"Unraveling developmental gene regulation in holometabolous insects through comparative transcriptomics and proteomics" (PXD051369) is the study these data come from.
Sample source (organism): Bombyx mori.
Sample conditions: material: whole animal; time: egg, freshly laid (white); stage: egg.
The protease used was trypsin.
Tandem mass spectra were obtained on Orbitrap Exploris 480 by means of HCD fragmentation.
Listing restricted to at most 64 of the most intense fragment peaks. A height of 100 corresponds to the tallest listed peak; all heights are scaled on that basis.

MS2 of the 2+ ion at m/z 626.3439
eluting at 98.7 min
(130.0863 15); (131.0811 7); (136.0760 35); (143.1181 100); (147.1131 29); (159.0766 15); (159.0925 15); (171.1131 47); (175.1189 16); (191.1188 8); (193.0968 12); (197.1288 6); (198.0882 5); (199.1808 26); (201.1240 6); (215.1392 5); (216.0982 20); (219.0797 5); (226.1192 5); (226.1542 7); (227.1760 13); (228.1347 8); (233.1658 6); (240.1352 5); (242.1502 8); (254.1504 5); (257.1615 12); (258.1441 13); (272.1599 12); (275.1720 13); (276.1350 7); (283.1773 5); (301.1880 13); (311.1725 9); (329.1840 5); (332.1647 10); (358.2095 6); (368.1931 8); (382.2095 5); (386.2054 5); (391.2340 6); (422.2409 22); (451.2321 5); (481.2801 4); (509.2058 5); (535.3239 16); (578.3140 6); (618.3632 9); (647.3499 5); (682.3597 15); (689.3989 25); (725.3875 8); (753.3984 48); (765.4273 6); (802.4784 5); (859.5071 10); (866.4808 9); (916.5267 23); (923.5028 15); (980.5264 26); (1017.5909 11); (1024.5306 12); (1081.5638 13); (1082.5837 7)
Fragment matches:
147.1131 y1
275.1720 y2
422.2409 y3
535.3239 y4
682.3597 y5
753.3984 y6
866.4808 y7
923.5028 y8
980.5264 y9
1081.5638 y10
171.1131 b2
272.1599 b3
329.1840 b4
386.2054 b5
130.0863 y1-17
257.1615 y2-18
258.1441 y2-17
618.3632 y5-64
689.3989 y6-64
802.4784 y7-64
859.5071 y8-64
916.5267 y9-64
254.1504 b3-18
311.1725 b4-18
368.1931 b5-18
481.2801 b6-18
143.1181 a2
301.1880 a4
358.2095 a5
131.0811 internal-TG-28
159.0766 internal-TG
197.1288 internal-LT-18
198.0882 internal-TGG-18
215.1392 internal-LT
216.0982 internal-TGG
219.0797 internal-AM(ox)
228.1347 internal-GGI
242.1502 internal-GIA
276.1350 internal-FQ
332.1647 internal-IAM(ox)
ID: GLTGGIAM(ox)LFQK [very high, 99%]
Calculated mass: 1250.6693 Da | Intensity explained: 73% | Bonds covered: 10 of 11 | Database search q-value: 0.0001 | Neutral mass: 1250.673 Da | Order not shown by the fragments: G1-L2